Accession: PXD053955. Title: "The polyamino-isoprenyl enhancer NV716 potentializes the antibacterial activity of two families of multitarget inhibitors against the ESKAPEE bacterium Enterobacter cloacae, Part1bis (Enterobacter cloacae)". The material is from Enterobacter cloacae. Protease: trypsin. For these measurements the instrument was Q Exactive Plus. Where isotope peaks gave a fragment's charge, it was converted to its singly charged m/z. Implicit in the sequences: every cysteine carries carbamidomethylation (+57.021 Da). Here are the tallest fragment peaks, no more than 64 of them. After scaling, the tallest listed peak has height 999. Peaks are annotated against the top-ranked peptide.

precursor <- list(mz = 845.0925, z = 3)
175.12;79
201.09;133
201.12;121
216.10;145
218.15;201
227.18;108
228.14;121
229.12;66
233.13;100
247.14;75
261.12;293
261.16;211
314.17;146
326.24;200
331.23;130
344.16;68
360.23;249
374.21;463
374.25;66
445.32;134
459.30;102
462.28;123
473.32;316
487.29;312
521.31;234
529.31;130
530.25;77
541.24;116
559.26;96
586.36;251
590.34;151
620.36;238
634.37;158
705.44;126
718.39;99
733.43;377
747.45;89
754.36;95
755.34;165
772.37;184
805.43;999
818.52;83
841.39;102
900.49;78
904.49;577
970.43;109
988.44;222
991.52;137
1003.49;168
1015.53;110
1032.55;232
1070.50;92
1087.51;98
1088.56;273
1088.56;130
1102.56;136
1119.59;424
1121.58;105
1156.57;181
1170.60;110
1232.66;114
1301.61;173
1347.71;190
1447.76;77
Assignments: y2 +AK = 218.15 | y3 +L = 331.23 | y4 +M = 462.28 | y5 +Q = 590.34 | y6 +Q = 718.39 | y7 +S = 805.43 | y8 +V = 904.49 | y9 +Q = 1032.55 | y10 +S = 1119.59 | y11 +L = 1232.66 | y12 +D = 1347.71 | b2 +EA = 201.09 | b3 +I = 314.17 | b5 +NM = 559.26 | b8 +GGV = 772.37 | b10 +SE = 988.44 | b11 +V = 1087.51 | b13 +VD = 1301.61 | y2-NH3 = 201.12 | y9-NH3 = 1015.53 | y10-NH3 = 1102.56 | b5-H2O = 541.24 | b8-H2O = 754.36 | b8-NH3 = 755.34 | b9-H2O = 841.39 | b10-H2O = 970.43 | int(SQ) = 216.10 | int(IN) = 228.14 | int(EV) = 229.12 | int(SQQ) = 344.16
Proposed peptide: EAINMGGVSEVVDLSQVSQQMLAK [very strong, 99%]
PTMs: none
Elemental formula: C106H181N29O38S2
Mass error: -0.3 ppm
Intensity explained: 49%
Bond coverage: 17 of 23
Residues the ladder does not order: E1-A2, N4-M5, G6-V8, S9-E10, A23-K24